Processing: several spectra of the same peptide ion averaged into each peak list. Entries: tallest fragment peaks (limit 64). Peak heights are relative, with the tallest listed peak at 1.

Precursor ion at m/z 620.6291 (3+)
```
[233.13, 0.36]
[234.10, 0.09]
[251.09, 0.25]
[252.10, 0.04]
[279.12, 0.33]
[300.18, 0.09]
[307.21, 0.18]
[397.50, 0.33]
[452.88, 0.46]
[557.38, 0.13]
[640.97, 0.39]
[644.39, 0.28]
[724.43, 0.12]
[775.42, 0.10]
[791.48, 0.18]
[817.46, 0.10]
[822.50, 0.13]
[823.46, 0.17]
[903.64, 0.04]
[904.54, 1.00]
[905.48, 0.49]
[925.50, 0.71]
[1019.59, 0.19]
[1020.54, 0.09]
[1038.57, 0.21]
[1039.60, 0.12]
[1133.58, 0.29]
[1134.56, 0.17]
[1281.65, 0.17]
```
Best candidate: YDMGLFNDPYSHL[Label:13C(6)]GPK (90%)
Elemental formula: C79[13C]6H120N20O25S
Theoretical neutral mass: 1858.8655 Da
From protein: Periplasmic beta-glucosidase (bglX, P33363)
Protein's organism: Escherichia coli
Matched peaks:
904.54 y8
905.48 y8 iso1
452.88 y8++
640.97 y11++
279.12 b2
1133.58 y10
644.39 y6
251.09 a2
1019.59 y9
791.48 y14++
823.46 b7-H2O
1134.56 y10 iso1
557.38 y5
1020.54 y9 iso1

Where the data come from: The sample is from Escherichia coli. The peptide ions were fragmented by HCD. Expect fragment mass errors of up to 0.5 m/z.